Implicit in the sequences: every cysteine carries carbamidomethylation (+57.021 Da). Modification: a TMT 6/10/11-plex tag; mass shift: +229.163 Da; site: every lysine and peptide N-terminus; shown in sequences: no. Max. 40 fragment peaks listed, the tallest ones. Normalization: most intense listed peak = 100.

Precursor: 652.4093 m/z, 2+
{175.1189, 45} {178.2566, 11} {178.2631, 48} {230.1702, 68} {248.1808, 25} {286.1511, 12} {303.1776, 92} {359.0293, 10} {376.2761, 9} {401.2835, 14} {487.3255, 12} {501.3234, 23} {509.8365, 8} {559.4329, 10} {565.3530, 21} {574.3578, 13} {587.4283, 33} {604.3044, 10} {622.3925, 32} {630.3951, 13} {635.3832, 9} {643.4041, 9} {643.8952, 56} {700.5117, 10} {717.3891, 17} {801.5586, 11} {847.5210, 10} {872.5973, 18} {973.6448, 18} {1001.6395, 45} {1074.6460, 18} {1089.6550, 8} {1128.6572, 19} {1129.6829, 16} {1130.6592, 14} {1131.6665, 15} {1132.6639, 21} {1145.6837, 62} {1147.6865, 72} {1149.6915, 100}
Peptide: KLTAEQR (prob. 99%)
PTMs: only the fixed ones
Theoretical neutral mass: 1302.8025 Da
Precursor mass error: +1.2 ppm
Backbone bonds with an ion: 6 of 6
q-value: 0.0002
Neutral mass: 1302.804 Da
Identified fragments: 175.1189 (y1) | 303.1776 (y2) | 604.3044 (y5) | 717.3891 (y6) | 587.4283 (b1) | 700.5117 (b2) | 801.5586 (b3) | 872.5973 (b4) | 1001.6395 (b5) | 501.3234 (b5++) | 565.3530 (b6++) | 286.1511 (y2-NH3) | 559.4329 (a1) | 973.6448 (a5) | 643.4041 (precursor-H2O++) | 643.8952 (precursor-NH3++) | 230.1702 (tag ion)

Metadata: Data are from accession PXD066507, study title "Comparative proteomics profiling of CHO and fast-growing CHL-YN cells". In terms of species, the sample is from Cricetulus griseus. Recorded for this sample: tmt channels: CHO-K1-IgG cells, CHL-YN-IgG cells, lung tissue (triplicates); fraction: 12. Protein cleavage by trypsin. The spectra come from Orbitrap Fusion Lumos, and fragmentation was by HCD.